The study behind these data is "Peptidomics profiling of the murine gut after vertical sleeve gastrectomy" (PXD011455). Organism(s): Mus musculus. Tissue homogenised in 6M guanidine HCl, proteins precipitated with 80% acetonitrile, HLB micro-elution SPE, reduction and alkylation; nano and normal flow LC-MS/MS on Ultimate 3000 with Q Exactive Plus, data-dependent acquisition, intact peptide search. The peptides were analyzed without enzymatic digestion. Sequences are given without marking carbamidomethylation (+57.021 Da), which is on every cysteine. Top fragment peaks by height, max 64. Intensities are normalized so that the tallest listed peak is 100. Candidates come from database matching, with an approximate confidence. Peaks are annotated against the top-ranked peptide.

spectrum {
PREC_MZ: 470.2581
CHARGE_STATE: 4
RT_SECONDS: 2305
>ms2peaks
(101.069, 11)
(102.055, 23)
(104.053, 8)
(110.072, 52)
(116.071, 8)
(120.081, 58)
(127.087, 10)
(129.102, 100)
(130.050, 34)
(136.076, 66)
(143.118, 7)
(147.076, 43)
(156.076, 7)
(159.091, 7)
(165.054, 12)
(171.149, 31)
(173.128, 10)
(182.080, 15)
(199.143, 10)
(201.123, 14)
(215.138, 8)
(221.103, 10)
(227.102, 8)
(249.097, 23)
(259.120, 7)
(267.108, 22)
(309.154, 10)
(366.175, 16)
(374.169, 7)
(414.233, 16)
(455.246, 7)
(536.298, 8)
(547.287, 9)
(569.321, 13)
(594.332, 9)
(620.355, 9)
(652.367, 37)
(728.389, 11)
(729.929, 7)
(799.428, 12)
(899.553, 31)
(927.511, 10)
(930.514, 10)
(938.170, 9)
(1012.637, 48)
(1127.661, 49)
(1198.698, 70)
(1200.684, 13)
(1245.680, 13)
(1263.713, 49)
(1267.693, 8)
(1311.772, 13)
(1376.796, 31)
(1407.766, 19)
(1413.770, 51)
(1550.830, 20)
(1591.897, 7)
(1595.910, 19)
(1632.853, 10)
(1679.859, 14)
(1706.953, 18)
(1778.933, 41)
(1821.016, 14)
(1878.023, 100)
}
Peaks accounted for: 147.08 = y1 +Q | 414.23 = y4 +PGL | 728.39 = y7 +GKE | 799.43 = y8 +A | 927.51 = y9 +K | 594.33 = y11++ +FL | 1413.77 = y13 +PE | 1550.83 = y14 +H | 1679.86 = y15 +E | 1778.93 = y16 +V | 199.14 = b2 +VV | 130.05 = y1-NH3 | 171.15 = a2 | 366.18 = int VEH | 374.17 = int PEF | 101.07 = immonium Q | 102.06 = immonium E | 110.07 = immonium H | 120.08 = immonium F
Top candidate: VVEHPEFLKAGKEPGLQ [high, 99%]
Mods: none; Formula: C86H136N22O25; Monoisotopic mass: 1877.0047 Da; Share of listed intensity explained: 32%; Neutral mass: 1877.003 Da; Stretches of unproven order: P5-E6, F7-L8, G11-E13, P14-L16